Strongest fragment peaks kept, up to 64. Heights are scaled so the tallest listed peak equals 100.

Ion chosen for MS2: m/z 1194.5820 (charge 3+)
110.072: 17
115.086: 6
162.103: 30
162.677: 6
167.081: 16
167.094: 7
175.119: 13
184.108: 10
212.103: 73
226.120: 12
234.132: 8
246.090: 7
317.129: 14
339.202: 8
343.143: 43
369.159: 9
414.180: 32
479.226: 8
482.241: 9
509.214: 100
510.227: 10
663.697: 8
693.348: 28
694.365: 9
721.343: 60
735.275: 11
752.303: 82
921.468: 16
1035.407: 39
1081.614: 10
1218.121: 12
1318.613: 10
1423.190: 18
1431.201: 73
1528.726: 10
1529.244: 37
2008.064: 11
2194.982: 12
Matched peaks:
| m/z | ion |
|---|---|
| 175.119 | y1 |
| 509.214 | y4 |
| 752.303 | y6 |
| 1035.407 | y9 |
| 1318.613 | y12 |
| 1431.201 | y26^2 |
| 212.103 | b2 |
| 343.143 | b3 |
| 414.180 | b4 |
| 721.343 | b7 |
| 735.275 | y6-NH3 |
| 184.108 | a2 |
| 693.348 | a7 |
| 226.120 | internal-PQ |
| 246.090 | internal-NM |
| 317.129 | internal-NMA |
| 339.202 | internal-PQL |
| 110.072 | imm H |
Proposed peptide: PNMALGHPQLQQVTSPSRPSHAVIPADQDC[+57.0215]SSR [90%]
Elemental formula: C149H241N49O50S2; Calculated mass: 3580.7263 Da; Explained intensity: 71%; Bonds covered: 9 of 32; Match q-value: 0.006; Protein: DNA repair protein RAD52 homolog (RAD52, P43351); Position in protein: 210-242; Observed mass: 3580.724 Da

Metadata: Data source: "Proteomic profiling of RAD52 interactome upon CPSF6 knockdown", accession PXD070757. Origin (species): Homo sapiens. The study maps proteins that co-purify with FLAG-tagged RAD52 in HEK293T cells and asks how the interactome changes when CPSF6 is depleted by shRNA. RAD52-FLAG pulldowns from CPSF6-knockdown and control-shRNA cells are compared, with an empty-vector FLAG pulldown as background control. Sample conditions: strain: HEK293T; material: cells; treatment: RAD52-FLAG bait; extract: anti-FLAG immunoprecipitation. Protease for the digest: trypsin. Instrument: Q Exactive, HCD.